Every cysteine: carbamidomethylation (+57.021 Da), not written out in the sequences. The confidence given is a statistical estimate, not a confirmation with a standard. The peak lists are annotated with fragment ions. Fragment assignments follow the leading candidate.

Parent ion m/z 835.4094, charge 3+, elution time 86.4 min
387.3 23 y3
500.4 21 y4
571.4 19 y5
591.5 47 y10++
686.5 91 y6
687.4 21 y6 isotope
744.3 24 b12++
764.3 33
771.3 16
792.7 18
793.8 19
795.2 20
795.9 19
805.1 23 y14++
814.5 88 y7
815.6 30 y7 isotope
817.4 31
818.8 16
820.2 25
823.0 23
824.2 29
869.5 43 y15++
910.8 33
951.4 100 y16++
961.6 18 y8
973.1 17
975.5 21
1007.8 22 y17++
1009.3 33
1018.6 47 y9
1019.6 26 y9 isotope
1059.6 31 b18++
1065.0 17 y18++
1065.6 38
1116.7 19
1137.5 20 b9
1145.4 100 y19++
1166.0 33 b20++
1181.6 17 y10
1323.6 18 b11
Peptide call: TNCDLYEKLGEYGFQN(+0.98)AILVR [good]
Modifications: deamidation on N16; Formula: C111H170N28O36S; Precursor error: +0.4 ppm; Matched intensity: 68%; Bonds covered: 16 of 20; Organism: Mus musculus; Residues the ladder does not order: T1-N2, K8-L9, G10-E11, L19-V20

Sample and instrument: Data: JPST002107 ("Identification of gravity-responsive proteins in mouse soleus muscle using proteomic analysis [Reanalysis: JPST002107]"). In terms of species, the sample is from Mus musculus. Recorded for this sample: strain: C57BL/6J; material: soleus muscle; treatment: hypergravity. The proteins underwent trypsin digestion. Run on LTQ Orbitrap Elite. Fragment tolerance: 0.5 m/z.